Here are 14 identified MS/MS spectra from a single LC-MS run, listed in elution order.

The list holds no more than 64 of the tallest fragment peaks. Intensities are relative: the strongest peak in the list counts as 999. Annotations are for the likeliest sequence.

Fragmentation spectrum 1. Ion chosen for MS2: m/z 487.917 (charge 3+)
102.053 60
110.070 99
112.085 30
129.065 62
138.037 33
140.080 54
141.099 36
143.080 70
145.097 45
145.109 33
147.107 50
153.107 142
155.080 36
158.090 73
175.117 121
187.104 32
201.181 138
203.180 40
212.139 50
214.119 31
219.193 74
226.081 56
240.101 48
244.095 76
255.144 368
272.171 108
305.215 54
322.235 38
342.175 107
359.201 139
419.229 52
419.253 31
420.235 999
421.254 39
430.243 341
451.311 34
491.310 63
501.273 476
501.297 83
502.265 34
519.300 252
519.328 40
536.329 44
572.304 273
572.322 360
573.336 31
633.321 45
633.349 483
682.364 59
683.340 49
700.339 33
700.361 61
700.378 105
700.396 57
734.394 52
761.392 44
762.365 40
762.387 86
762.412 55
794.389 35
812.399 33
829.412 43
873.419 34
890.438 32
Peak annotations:
175.12: y1
272.17: y2
359.20: y3
430.24: y4
501.27: y5
572.32: y6
700.38: y7
829.41: y8
420.24: b1
519.30: b2
633.35: b3
762.39: b4
890.44: b5
158.09: y1-NH3
255.14: y2-NH3
342.18: y3-NH3
682.36: y7-H2O
683.34: y7-NH3
812.40: y8-NH3
501.30: b2-H2O
873.42: b5-NH3
491.31: a2
734.39: a4
143.08: internal-AA
214.12: internal-VN
102.05: imm. E
112.09: imm. R-NH3
Call: [+304.2054]-DVNEQAAASPR
Match probability: 99%
Next best: none
Modified residues: an iTRAQ 8-plex tag on the N-terminus
Intensity explained: 68%

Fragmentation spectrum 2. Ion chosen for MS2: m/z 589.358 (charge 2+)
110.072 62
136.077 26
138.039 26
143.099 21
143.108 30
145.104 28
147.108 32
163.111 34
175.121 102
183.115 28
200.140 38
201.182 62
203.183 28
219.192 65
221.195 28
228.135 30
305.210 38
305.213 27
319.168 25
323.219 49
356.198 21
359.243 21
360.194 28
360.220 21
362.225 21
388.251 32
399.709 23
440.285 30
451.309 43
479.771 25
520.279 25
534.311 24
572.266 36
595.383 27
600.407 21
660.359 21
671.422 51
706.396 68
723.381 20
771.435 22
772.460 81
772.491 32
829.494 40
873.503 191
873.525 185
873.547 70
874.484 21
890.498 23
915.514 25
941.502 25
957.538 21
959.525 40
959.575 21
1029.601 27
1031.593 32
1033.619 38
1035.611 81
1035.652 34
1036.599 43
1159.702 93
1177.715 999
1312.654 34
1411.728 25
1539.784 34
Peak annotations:
175.12: y1
359.24: y3
671.42: y6
772.46: y7
706.40: b4
873.50: b6-NH3
305.21: tag ion
Call: [+304.2054]-TTAQIALR
Match probability: 90%
Next best: none
Modified residues: an iTRAQ 8-plex tag on the N-terminus
Intensity explained: 15%

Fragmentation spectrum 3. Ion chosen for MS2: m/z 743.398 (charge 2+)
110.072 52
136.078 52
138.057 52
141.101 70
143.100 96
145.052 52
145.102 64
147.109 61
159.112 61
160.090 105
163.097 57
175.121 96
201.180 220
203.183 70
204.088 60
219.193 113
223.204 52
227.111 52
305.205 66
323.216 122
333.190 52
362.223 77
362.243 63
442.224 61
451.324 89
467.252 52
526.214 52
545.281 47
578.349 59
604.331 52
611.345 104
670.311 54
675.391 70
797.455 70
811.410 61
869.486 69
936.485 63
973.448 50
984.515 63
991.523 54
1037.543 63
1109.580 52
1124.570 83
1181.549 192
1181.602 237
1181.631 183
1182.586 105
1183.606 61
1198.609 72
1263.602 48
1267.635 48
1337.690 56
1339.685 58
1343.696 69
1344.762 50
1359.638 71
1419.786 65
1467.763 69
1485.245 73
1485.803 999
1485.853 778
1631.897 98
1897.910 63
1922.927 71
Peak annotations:
175.12: y1
604.33: y6
675.39: y7
936.49: y9
1037.54: y10
1124.57: y11
811.41: b5
1198.61: b10
1485.80: parent
Call: [+304.2054]-GSTNFATSGAIR
Match probability: 90%
Next best: none
Modified residues: an iTRAQ 8-plex tag on the N-terminus
Intensity explained: 24%

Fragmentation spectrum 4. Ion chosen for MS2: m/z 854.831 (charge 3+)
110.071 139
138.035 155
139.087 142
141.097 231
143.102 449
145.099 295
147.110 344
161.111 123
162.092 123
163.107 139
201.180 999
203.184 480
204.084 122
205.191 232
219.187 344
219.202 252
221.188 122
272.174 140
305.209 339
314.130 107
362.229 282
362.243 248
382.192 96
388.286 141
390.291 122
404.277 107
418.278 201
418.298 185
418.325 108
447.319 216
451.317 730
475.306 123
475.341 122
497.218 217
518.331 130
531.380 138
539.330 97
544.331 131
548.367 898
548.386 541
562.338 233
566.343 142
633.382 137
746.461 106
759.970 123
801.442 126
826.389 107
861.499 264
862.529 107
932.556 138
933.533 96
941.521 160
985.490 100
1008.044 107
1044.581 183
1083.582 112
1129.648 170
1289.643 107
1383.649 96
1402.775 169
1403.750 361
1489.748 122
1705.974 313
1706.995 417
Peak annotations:
451.32: y1
548.37: y2
1044.58: y6
362.23: b1
475.31: b2
562.34: b3
633.38: b4
746.46: b5
861.50: b6
759.97: b10++
1008.04: b14++
544.33: b3-H2O
941.52: b13-H2O++
447.32: a2
110.07: imm. H
305.21: tag ion
Call: [+304.2054]-GISALDAPGK[+304.2054]PFHDPK[+304.2054]
Match probability: 90%
Next best: none
Modified residues: an iTRAQ 8-plex tag on the N-terminus, an iTRAQ 8-plex tag on K10 and an iTRAQ 8-plex tag on K16
Intensity explained: 30%

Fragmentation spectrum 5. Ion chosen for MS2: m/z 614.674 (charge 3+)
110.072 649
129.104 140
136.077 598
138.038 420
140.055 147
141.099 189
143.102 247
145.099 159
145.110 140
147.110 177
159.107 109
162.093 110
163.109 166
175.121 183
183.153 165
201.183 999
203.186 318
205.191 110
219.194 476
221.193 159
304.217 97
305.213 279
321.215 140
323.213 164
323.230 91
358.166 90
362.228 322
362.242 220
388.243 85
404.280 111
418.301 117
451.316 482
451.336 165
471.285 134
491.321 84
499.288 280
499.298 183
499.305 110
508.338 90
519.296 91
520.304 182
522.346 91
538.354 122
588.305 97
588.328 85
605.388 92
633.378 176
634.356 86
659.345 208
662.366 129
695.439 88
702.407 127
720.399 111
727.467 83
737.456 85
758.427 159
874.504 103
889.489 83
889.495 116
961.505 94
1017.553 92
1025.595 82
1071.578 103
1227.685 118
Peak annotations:
175.12: y1
588.31: y5
659.35: y6
758.43: y7
520.30: b3
633.38: b4
874.50: b7
702.41: b5-H2O
305.21: tag ion
Call: [+304.2054]-SGALSPGPIVAGEVQR
Match probability: 90%
Next best: none
Modified residues: an iTRAQ 8-plex tag on the N-terminus
Intensity explained: 13%

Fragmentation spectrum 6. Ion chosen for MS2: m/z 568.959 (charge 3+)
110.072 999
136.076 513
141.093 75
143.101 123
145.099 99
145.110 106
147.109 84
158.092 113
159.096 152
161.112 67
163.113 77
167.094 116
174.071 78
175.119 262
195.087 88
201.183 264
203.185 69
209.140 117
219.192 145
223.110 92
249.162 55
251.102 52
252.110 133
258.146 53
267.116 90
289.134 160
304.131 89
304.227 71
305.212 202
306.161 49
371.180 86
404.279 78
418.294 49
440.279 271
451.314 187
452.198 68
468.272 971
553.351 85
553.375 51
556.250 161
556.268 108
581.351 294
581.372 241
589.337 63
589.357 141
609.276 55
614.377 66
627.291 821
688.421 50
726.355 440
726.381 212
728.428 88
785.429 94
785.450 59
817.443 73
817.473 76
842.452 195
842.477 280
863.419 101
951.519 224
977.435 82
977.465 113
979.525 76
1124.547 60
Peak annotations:
175.12: y1
306.16: y2
556.25: y4
627.29: y5
726.36: y6
863.42: y7
977.47: y9
1124.55: y10
468.27: b1
581.35: b2
728.43: b3
785.45: b4
842.48: b5
979.53: b6
158.09: y1-NH3
289.13: y2-NH3
452.20: y3-NH3
609.28: y5-H2O
440.28: a1
553.38: a2
167.09: internal-GH-CO
195.09: internal-GH
223.11: internal-SY-CO
251.10: internal-SY
252.11: internal-GGH
258.15: internal-VAS
110.07: imm. H
136.08: imm. Y
305.21: tag ion
Call: [+304.2054]-YIFGGHVASYMR
Match probability: 99%
Next best: none
Modified residues: an iTRAQ 8-plex tag on the N-terminus
Intensity explained: 64%

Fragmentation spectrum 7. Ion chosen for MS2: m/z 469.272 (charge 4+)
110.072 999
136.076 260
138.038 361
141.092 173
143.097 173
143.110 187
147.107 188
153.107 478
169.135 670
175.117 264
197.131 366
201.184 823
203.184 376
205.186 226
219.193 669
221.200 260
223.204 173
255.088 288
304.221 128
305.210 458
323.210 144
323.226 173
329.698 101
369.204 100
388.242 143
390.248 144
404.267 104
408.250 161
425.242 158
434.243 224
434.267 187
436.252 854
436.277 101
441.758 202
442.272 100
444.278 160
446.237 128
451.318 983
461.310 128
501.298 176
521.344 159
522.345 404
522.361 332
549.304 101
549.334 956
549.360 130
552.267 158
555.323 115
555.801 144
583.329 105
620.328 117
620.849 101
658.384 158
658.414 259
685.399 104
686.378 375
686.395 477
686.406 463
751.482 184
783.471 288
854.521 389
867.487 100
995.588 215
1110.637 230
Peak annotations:
451.32: y1
522.36: y2
436.25: b1
549.33: b2
686.40: b3
441.76: b5++
995.59: b6
1110.64: b7
620.33: b8++
521.34: a2
658.41: a3
110.07: imm. H
305.21: tag ion
Call: [+304.2054]-MIHPVIDELAK[+304.2054]
Match probability: 99%
Next best: none
Modified residues: an iTRAQ 8-plex tag on the N-terminus and an iTRAQ 8-plex tag on K11
Intensity explained: 35%

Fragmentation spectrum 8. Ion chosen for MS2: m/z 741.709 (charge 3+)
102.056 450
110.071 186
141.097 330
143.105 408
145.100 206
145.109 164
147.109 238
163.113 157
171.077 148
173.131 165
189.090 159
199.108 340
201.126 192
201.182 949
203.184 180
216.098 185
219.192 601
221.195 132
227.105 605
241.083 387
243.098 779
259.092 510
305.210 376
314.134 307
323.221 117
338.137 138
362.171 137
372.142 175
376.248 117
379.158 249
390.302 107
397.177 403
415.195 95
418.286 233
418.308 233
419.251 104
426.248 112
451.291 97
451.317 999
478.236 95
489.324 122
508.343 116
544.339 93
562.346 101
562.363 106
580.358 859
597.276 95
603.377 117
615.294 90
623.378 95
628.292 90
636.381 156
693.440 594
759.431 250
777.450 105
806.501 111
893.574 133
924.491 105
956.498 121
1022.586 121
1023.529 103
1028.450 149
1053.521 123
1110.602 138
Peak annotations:
451.32: y1
580.36: y2
693.44: y3
893.57: y5
1022.59: y6
243.10: b2
372.14: b3
562.35: y2-H2O
314.13: internal-PES
615.29: internal-PESTVT
102.06: imm. E
305.21: tag ion
Call: [+42.0106]-AEEPESTVTSQESLIEK[+304.2054]
Match probability: 90%
Next best: none
Modified residues: acetylation on the N-terminus and an iTRAQ 8-plex tag on K17
Intensity explained: 32%

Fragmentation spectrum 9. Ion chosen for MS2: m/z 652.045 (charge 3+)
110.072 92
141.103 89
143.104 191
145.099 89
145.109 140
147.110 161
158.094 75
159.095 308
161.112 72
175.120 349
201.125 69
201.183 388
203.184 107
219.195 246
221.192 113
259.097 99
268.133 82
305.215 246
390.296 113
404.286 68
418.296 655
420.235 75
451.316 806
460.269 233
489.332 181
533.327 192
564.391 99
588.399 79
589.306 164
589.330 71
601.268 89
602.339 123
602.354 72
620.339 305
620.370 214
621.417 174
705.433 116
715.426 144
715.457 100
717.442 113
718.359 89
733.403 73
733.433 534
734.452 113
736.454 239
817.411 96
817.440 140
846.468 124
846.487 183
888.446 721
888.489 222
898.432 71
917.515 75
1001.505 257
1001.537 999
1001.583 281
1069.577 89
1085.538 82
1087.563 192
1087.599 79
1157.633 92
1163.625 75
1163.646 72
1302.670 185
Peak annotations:
451.32: y1
564.39: y2
621.42: y3
736.45: y4
418.30: b1
533.33: b2
620.34: b3
733.43: b4
917.52: b6
460.27: y6-NH3++
602.35: y9-H2O++
602.34: b3-H2O
715.43: b4-H2O
1087.60: b8-H2O
390.30: a1
Call: [+304.2054]-IDSIPSTSLDGIK[+304.2054]
Match probability: 99%
Next best: none
Modified residues: an iTRAQ 8-plex tag on the N-terminus and an iTRAQ 8-plex tag on K13
Intensity explained: 32%

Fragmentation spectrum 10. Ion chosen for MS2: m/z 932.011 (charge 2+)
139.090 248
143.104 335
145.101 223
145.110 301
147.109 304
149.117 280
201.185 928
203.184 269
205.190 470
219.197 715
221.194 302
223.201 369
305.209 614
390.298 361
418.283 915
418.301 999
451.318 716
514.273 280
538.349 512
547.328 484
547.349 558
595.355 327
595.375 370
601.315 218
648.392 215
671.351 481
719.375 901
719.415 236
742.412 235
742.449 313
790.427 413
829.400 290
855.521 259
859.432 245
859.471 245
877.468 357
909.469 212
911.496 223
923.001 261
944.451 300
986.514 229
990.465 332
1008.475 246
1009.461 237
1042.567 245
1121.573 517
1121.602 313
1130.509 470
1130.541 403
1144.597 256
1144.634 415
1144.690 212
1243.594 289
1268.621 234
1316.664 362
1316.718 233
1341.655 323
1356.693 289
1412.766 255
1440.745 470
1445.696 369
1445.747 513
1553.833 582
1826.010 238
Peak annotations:
451.32: y1
538.35: y2
595.38: y3
742.45: y4
855.52: y5
1144.63: y8
1316.66: y10
1445.75: y11
418.30: b1
547.35: b2
719.38: b4
790.43: b5
877.47: b6
1121.57: b8
859.43: b6-H2O
390.30: a1
923.00: parent-H2O++
Call: [+304.2054]-LEGDASMLFGSK[+304.2054]
Match probability: 99%
Next best: none
Modified residues: an iTRAQ 8-plex tag on the N-terminus and an iTRAQ 8-plex tag on K12
Intensity explained: 33%

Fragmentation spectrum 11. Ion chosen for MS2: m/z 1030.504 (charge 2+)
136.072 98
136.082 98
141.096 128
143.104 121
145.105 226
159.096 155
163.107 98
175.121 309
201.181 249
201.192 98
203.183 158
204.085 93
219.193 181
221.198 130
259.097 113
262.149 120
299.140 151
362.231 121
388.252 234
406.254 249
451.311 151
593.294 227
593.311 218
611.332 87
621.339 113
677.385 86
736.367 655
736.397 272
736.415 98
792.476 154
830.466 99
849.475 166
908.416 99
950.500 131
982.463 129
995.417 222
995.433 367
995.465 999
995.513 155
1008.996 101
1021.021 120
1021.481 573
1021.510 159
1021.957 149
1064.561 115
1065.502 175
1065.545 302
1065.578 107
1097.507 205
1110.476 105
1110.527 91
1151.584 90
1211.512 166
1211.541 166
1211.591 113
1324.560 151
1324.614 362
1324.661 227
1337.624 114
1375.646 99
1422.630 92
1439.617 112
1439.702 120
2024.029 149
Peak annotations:
175.12: y1
262.15: y2
593.31: y5
908.42: y7
995.47: y8
1110.48: y9
1211.54: y10
1324.61: y11
1439.62: y12
406.25: b1
621.34: b3
736.37: b4
849.48: b5
950.50: b6
1065.55: b7
1422.63: y12-NH3
1021.48: parent-H2O++
Call: [+304.2054]-TTNDITDSWESMISR
Match probability: 99%
Next best: none
Modified residues: an iTRAQ 8-plex tag on the N-terminus
Intensity explained: 41%

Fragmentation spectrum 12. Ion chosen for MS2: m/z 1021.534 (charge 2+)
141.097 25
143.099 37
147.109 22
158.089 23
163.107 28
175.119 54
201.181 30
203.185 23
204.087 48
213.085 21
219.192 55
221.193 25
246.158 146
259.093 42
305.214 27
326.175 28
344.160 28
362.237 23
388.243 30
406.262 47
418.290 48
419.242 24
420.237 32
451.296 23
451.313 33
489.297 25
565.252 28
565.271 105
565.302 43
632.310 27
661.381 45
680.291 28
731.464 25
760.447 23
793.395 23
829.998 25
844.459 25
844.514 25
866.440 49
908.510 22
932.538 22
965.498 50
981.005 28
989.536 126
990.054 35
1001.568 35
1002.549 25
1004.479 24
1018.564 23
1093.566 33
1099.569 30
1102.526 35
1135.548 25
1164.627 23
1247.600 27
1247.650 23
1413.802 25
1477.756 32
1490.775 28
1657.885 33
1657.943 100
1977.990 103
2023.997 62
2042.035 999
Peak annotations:
175.12: y1
246.16: y2
565.27: y5
680.29: y6
793.40: y7
1247.65: y11
406.26: b1
908.51: b5
344.16: y3-NH3
489.30: b2-CH4SO
844.51: b5-CH4SO
1413.80: b10-CH4SO
989.54: parent-CH4SO++
305.21: tag ion
Call: [+304.2054]-TM[+15.9949]LEIVNQLDGFDAR
Match probability: 90%
Next best: none
Modified residues: an iTRAQ 8-plex tag on the N-terminus and oxidation on M2
Intensity explained: 21%

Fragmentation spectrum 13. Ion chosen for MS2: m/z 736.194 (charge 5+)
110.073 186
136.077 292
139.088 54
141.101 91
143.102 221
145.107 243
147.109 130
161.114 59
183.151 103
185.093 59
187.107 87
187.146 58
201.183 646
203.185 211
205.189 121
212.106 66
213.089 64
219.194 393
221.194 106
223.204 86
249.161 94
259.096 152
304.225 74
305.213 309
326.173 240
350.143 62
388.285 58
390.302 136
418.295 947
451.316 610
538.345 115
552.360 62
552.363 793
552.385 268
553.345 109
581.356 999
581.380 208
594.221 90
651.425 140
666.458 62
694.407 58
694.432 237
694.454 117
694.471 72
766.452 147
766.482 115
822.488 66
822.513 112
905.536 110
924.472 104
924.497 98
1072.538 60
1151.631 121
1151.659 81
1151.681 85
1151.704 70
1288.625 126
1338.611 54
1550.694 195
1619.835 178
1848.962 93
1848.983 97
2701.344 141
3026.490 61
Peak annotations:
451.32: y1
552.36: y2
651.43: y3
766.45: y4
418.30: b1
581.36: b2
694.45: b3
822.51: b4
1151.66: b7
2701.34: b17
3026.49: b20
905.54: b5-H2O
390.30: a1
666.46: a3
350.14: internal-PDH
110.07: imm. H
136.08: imm. Y
305.21: tag ion
Call: [+304.2054]-LYIQTIDPDHEDK[+304.2054]FDFDPLDVTK[+304.2054]
Match probability: 90%
Next best: none
Modified residues: an iTRAQ 8-plex tag on the N-terminus, an iTRAQ 8-plex tag on K13 and an iTRAQ 8-plex tag on K23
Intensity explained: 47%

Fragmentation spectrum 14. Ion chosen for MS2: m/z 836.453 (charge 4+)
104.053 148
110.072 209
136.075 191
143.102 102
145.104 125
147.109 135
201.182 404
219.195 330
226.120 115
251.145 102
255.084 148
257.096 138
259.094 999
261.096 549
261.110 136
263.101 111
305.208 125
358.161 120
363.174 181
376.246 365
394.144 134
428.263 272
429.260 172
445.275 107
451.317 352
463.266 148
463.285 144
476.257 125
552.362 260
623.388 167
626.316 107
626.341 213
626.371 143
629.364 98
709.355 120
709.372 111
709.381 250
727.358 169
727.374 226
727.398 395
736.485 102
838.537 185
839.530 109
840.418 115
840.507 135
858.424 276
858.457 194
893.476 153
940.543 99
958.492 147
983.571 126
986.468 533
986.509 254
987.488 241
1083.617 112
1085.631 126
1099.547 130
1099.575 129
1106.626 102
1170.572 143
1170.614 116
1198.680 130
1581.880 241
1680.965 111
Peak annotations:
451.32: y1
552.36: y2
736.49: y4
1106.63: y7
1581.88: y11
1680.97: y12
376.25: b1
463.29: b2
626.34: b3
727.40: b4
858.42: b5
986.51: b6
1099.58: b7
1170.61: b8
445.28: b2-H2O
709.38: b4-H2O
840.42: b5-H2O
958.49: a6
363.17: internal-PQH
394.14: internal-MFD
476.26: internal-PQHI
104.05: imm. M
110.07: imm. H
136.08: imm. Y
Call: [+304.2054]-ASYTMQLAMFDVVPQHIQNQLATK[+304.2054]
Match probability: 99%
Next best: none
Modified residues: an iTRAQ 8-plex tag on the N-terminus and an iTRAQ 8-plex tag on K24
Intensity explained: 37%

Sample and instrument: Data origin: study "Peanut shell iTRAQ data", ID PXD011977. The origin of the sample is Arachis hypogaea. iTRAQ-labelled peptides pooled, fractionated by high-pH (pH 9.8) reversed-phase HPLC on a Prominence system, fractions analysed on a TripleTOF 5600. The sample: run type: fraction series; material: shell; extract: high-pH reversed-phase peptide fraction; itraq channels: mixed treatment conditions. Cleavage enzyme: trypsin. The mass spectrometer was TripleTOF 5600.